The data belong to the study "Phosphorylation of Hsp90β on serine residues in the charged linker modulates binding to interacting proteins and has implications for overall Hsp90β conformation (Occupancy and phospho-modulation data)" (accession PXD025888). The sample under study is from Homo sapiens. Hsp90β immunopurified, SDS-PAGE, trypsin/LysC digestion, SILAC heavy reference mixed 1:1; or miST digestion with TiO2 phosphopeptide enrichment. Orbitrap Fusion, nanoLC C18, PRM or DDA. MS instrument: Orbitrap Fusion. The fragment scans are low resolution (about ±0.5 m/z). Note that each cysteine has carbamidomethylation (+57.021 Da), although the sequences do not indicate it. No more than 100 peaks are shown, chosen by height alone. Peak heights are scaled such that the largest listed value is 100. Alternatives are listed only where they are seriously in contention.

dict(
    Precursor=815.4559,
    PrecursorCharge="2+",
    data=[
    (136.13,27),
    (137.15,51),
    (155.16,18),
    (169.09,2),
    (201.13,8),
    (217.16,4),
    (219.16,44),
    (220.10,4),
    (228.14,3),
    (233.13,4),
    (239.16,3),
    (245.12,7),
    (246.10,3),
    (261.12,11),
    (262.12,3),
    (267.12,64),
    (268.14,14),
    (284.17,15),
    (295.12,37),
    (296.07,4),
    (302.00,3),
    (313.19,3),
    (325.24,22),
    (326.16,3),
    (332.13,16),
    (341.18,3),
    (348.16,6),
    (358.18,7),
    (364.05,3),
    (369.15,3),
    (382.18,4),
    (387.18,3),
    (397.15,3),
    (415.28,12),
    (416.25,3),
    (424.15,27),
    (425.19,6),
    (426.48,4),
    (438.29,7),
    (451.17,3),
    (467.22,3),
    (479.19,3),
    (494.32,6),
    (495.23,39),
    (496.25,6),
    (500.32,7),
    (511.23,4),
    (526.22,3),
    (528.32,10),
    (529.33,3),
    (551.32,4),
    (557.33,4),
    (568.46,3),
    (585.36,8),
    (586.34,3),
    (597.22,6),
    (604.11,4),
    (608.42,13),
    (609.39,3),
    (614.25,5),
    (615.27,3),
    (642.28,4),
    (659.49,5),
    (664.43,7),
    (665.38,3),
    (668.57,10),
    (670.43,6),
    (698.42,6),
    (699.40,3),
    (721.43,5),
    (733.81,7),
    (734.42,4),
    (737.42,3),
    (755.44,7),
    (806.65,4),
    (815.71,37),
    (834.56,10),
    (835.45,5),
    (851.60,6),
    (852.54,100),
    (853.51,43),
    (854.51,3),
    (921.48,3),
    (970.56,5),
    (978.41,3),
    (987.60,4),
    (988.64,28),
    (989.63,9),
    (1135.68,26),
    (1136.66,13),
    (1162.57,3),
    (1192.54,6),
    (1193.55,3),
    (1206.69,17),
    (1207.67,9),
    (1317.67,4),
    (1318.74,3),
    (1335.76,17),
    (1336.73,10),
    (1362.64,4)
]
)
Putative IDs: {"YMEAFK[Label:13C(6)15N(2)]PFLGIGLK[Label:13C(6)15N(2)]": "secure, 99%"}
Molecular formula: C67[13C]12H120N12[15N]4O18S; Error: +0.1 ppm; Explained intensity: 59%; Bond coverage: 11 of 13; Species: Homo sapiens
Assigned peaks:
  137.15 y1-H2O
  155.16 y1
  267.12 a2
  295.12 b2
  325.24 y3
  424.15 b3
  425.19 b3 iso1
  438.29 y4
  467.22 a4
  495.23 b4
  496.25 b4 iso1
  608.42 y6
  609.39 y6 iso1
  614.25 a5
  642.28 b5
  668.57 y12++
  755.44 y7
  834.56 y8-H2O
  852.54 y8
  853.51 y8 iso1
  988.64 y9
  989.63 y9 iso1
  1135.68 y10
  1136.66 y10 iso1
  1192.54 b10
  1193.55 b10 iso1
  1206.69 y11
  1207.67 y11 iso1
  1335.76 y12
  1336.73 y12 iso1
  1362.64 b12